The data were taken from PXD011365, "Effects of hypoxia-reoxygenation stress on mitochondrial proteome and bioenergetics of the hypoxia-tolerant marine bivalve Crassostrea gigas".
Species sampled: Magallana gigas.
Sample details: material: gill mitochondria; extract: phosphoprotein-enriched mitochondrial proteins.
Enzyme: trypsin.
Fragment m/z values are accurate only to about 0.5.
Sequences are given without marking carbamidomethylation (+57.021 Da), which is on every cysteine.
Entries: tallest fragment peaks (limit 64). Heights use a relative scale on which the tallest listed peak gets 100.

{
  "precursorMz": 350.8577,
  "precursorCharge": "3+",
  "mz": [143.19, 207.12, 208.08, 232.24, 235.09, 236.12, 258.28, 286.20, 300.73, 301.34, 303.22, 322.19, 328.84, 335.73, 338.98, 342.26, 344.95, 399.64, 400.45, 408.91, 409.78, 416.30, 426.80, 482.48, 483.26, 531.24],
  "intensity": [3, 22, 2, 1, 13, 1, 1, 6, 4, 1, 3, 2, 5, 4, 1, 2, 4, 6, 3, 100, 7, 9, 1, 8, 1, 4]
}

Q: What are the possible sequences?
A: SFDTPSLRK, 0.99

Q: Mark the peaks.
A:
207.12 a2
235.09 b2
286.20 y2-NH3
300.73 y5++
303.22 y2
344.95 prec-H2O+++
408.91 y7++
416.30 y3
482.48 y8++

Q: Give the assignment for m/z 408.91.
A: The m/z 408.91 peak is y7++, meaning the last 7 residues (DTPSLRK), charge 2+.

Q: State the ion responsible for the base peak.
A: It is y7++ at m/z 408.91: the last 7 residues (DTPSLRK), charge 2+.

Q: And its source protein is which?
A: Citrate synthase (A0A8W8MWR9), residues 453 to 461; the same sequence is also encoded elsewhere (other genes: 5).

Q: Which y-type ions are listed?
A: y2, y3, y5, y7 and y8.